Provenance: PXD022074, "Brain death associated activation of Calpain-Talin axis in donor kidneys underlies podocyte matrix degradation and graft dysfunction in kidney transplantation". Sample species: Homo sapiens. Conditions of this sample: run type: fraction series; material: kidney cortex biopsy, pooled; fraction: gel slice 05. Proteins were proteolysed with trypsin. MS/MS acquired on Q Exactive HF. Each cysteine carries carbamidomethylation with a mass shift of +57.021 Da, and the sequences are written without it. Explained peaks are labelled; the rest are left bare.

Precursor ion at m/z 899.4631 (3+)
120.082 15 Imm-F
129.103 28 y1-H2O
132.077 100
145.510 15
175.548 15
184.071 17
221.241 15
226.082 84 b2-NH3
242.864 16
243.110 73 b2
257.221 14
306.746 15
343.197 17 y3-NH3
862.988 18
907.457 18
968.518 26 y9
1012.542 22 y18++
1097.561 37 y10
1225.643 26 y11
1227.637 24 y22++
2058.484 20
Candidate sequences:
#1 NQSETLNWLSNAIKEFGFSGLNVK	60%